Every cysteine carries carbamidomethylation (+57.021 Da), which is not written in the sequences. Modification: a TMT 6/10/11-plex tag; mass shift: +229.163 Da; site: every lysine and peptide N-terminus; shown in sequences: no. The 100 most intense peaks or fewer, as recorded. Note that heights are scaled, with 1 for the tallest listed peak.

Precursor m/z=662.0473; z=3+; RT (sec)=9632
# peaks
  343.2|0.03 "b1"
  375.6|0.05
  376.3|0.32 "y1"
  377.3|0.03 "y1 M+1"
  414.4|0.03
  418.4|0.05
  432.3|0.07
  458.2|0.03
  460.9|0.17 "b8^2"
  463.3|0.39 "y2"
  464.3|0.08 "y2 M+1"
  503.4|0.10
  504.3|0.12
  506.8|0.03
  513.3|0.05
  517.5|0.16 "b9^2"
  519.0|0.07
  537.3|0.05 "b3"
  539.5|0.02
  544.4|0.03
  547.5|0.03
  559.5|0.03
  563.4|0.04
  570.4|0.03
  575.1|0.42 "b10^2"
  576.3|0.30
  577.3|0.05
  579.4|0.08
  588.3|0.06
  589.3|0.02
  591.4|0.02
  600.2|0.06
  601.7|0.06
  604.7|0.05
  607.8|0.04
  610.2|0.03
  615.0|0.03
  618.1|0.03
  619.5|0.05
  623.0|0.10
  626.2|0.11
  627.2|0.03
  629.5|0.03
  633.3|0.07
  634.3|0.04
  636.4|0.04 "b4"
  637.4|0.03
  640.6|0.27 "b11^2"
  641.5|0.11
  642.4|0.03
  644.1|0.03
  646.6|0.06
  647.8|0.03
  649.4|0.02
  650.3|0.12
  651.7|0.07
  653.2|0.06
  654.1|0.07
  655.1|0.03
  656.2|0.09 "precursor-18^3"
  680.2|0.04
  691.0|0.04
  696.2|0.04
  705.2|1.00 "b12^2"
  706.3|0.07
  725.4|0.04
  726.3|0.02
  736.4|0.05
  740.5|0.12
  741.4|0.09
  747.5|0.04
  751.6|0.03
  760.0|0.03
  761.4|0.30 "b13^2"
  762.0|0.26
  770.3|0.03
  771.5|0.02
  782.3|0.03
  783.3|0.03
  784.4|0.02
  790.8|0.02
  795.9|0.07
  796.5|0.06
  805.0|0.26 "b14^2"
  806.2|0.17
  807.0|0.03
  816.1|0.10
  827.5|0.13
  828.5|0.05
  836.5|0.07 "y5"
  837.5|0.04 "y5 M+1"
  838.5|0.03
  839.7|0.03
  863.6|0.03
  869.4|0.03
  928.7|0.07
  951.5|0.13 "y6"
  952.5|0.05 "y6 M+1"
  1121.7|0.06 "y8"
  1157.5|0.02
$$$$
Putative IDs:
  LGHVGGIGIDMEISK: firm
Modified residues: only the fixed ones
Molecular formula: C82[13C]8H152N20[15N]2O25S
Error: -1.4 ppm
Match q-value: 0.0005
Protein: Dihydrolipoyl dehydrogenase, mitochondrial (Dld, Q6P6R2)
Peptide ends: one end was not made by the enzyme

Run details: The biological material was derived from Rattus norvegicus. Rats were fed a choline-deficient L-amino acid-defined (CDAA) diet with cholesterol to induce NASH or a choline-supplemented (CSAA) control diet, and liver and plasma were profiled by TMT proteomics at 12 weeks to find fibrosis-predictive plasma biomarkers. Healthy and diseased animals were distributed equally across TMT plexes, and the results were integrated with liver RNA-Seq and histology. Sample details: strain: Han Wistar (RjHan:WI); time: 12 weeks on diet; diet: CDAA and CSAA animals mixed in one TMT plex. Enzyme: trypsin. Instrument: Orbitrap Fusion Lumos (fragmentation by CID). Fragments were measured at unit resolution, so match them within 0.5 m/z.